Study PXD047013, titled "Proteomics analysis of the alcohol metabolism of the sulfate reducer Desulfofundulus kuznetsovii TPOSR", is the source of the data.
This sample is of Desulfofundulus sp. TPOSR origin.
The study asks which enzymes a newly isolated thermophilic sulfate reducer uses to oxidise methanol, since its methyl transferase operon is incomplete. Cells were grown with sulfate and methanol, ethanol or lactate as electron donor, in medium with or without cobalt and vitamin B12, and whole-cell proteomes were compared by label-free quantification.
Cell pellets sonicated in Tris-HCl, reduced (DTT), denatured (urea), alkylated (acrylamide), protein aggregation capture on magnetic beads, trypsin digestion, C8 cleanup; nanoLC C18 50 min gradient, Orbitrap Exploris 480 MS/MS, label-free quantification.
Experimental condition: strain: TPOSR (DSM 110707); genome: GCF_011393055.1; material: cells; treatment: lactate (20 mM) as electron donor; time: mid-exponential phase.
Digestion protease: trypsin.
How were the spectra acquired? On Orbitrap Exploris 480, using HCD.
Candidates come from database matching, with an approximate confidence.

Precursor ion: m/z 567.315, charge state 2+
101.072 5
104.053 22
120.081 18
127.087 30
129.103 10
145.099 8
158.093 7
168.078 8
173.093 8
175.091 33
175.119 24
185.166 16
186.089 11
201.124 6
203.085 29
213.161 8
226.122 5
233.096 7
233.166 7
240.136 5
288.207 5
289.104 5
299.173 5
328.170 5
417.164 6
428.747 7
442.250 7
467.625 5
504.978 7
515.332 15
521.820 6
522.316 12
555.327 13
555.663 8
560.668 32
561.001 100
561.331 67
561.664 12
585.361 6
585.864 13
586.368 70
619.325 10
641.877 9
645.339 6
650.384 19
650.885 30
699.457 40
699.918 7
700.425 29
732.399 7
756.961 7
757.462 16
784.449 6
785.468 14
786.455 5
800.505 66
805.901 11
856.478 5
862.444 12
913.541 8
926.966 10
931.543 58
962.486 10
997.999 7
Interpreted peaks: 175.119 is y1; 288.207 is y2; 515.332 is y4; 586.368 is y5; 699.457 is y6; 800.505 is y7; 931.543 is y8; 203.085 is b2; 158.093 is y1-NH3; 913.541 is y8-H2O; 417.164 is b4-H2O; 175.091 is a2; 299.173 is internal LAN; 104.053 is imm M
First choice: AMMTLANLLR (90%); else AMMTLANILR (5%)
The sequence fits with Ile and with Leu.
PTMs: none | Elemental formula: C48H88N14O13S2 | Theoretical neutral mass: 1132.6097 Da | Matched intensity: 36% | Backbone bonds with an ion: 7 of 9